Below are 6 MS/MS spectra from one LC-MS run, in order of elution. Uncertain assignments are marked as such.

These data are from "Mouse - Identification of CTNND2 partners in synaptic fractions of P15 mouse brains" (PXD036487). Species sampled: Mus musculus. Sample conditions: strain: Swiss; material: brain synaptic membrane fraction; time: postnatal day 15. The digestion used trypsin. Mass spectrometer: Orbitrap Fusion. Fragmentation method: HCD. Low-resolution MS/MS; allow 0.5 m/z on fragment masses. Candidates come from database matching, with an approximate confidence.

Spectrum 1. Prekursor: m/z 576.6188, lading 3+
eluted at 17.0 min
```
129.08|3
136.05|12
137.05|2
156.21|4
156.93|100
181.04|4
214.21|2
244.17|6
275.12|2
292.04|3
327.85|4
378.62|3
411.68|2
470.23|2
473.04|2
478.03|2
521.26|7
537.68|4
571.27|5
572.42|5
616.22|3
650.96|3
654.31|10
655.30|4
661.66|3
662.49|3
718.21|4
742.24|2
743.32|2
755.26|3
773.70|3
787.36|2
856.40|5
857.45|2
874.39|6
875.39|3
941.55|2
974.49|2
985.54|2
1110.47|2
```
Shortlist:
  TRPESICSVTPSGHEK | strong, 90%
Annotation: y1-18 at 129.08; y6^2+ at 327.85; y4 at 470.23; b10^2+ at 537.68; b5 at 571.27; y6 at 654.31; y6 M+1 at 655.30; y7 at 755.26; b7 at 787.36; b8-18 at 856.40; b8 at 874.39; b8 M+1 at 875.39; y9 at 941.55

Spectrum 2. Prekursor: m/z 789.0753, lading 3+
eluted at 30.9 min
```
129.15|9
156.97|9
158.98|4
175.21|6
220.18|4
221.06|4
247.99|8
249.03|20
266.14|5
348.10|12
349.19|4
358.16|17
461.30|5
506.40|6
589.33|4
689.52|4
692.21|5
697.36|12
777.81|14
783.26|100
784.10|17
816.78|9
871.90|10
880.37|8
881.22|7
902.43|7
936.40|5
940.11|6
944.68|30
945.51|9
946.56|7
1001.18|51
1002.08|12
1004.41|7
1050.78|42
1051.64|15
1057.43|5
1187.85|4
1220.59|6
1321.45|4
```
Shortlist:
  QHVLQQQQEERQAQFALQR | strong, 90%
Annotation: y1-18 at 156.97; y1 at 175.21; b2-18 at 247.99; b2-17 at 249.03; b2 at 266.14; b3-17 at 348.10; b4-17 at 461.30; b5-17 at 589.33; prec-18^3+ at 783.26; y13^2+ at 816.78; y14-17^2+ or y14-18^2+ at 871.90; y14^2+ at 880.37; b15^2+ at 940.11; y15^2+ at 944.68; y16^2+ at 1001.18; y17^2+ at 1050.78

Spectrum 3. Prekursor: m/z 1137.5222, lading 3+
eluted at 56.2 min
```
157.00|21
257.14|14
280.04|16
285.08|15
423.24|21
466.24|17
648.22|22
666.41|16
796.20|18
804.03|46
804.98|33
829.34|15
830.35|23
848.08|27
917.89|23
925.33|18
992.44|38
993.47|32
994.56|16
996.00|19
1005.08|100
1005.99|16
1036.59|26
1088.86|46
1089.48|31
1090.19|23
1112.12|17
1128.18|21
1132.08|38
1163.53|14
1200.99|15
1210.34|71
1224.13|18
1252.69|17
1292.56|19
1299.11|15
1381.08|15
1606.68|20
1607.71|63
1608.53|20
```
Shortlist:
  HFTEQWYPVTLPTGSGGSGGMGSGGGGGSGGGSGGKGK | weak, 60%
  another sequence or form | weak, 40%
Annotation: a2 at 257.14; b2 at 285.08; b6 at 829.34; y11-18 at 830.35; b7 at 992.44; y27-18^2+ at 996.00; y27^2+ at 1005.08; b37^3+ at 1088.86; b8 at 1089.48; y29^2+ at 1112.12; y16 at 1163.53; y31-18^2+ at 1200.99; y31^2+ at 1210.34

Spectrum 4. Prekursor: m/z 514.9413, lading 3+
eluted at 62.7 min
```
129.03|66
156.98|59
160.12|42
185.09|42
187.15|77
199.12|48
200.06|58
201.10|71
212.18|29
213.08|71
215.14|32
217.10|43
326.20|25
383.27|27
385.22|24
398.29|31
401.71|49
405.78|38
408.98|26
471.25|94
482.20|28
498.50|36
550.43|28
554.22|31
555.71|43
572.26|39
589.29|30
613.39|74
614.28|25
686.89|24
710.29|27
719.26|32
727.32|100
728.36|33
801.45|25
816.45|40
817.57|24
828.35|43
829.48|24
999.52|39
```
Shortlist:
  NMRLPDPFTPNLK | very strong, 99%
Annotation: y1-18 at 129.03; y7^2+ at 408.98; y4 at 471.25; y5 at 572.26; b6-17 at 710.29; y6 at 719.26; b6 at 727.32; b6 M+1 at 728.36; y7 at 816.45; y7 M+1 at 817.57

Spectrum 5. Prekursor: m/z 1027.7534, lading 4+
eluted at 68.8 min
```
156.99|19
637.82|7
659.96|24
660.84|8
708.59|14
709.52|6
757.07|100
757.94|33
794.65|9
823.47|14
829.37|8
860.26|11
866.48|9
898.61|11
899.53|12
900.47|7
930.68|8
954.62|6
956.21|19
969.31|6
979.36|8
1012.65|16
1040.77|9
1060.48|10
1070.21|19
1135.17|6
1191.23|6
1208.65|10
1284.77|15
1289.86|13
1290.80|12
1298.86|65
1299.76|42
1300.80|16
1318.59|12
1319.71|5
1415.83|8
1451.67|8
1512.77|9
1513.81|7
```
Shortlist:
  DRGGNQYLRHEDEQVLLDQNSQPPPPSPFSVQAFNK | strong, 90%
Annotation: y12^2+ at 659.96; y13^2+ at 708.59; y14^2+ at 757.07; b20^3+ at 794.65; b21^3+ at 823.47; b22^3+ at 866.48; b23^3+ at 898.61; b15^2+ at 899.53; b16^2+ at 956.21; b17^2+ at 1012.65; b9 at 1060.48; b18^2+ at 1070.21; b30^3+ at 1135.17; b20^2+ at 1191.23; b22-18^2+ at 1289.86; b22^2+ at 1298.86; y12 at 1318.59; y12 M+1 at 1319.71; y13 at 1415.83; y14 at 1512.77; y14 M+1 at 1513.81

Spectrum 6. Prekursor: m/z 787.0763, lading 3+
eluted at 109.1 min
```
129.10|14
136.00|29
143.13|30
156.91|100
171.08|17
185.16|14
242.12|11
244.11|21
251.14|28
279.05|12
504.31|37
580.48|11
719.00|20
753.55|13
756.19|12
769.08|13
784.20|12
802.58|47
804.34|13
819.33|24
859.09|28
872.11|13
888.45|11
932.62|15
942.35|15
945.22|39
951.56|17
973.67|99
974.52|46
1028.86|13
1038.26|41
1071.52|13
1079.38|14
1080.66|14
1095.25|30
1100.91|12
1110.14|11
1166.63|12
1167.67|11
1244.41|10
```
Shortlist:
  GINEGGDLPEELLRNLYESIK | strong, 90%
Annotation: y1-18 at 129.10; immonium Y at 136.00; a2 or b3^2+ at 143.13; b2 at 171.08; y2-18 at 242.12; b8 at 756.19; y13^2+ at 802.58; b15^2+ at 804.34; y14^2+ at 859.09; b17^2+ at 942.35; y16^2+ at 945.22; y17^2+ at 973.67; y18^2+ at 1038.26; y19^2+ at 1095.25